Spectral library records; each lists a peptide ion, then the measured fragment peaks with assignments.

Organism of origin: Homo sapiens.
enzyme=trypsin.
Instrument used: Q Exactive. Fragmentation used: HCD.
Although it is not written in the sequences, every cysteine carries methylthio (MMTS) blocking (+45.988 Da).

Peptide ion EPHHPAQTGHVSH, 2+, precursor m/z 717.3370
107.967 14
110.071 51 H immonium
118.971 3
132.987 3
156.077 61 y1
158.964 62
191.081 2
218.240 2
225.098 19 y2-H2O
235.118 12 internal-PH
237.134 2 internal-HV
243.108 60 y2
247.130 16 internal-HH-CO
252.144 8
258.098 18
259.098 2
275.124 49 internal-HH
309.202 2
342.178 13 y3
346.150 35 b3-H2O
364.161 16 b3
372.180 2 internal-PHH
446.209 4
455.215 32
467.233 3 y9²⁺
473.223 4 a4
483.208 29 b4-H2O
501.220 12 b4
517.748 2
523.748 4
524.251 4
526.754 15 y10-H2O²⁺
535.760 24 y10²⁺
537.746 12 b10-H2O²⁺
587.281 6 b11-H2O²⁺
592.285 12 internal-PAQTGH
604.289 24 y11²⁺
621.789 8
630.792 9 b12-H2O²⁺
637.300 9 y6
652.818 16 y12²⁺
663.355 4
691.348 13
699.321 3
699.821 3
708.329 56 precursor-H2O²⁺
748.338 2 y7-NH3
760.374 3
778.374 12
836.395 4 y8
897.428 3
898.412 3 b8
915.441 10 y9-H2O
933.452 100 y9
965.465 3
1052.492 4 y10-H2O
1070.510 13 y10
1074.471 9 b10-H2O
1173.525 8
1191.554 3 b11
1192.573 3
1242.567 4
1260.573 3 b12-H2O
1279.590 4
How sure: 99%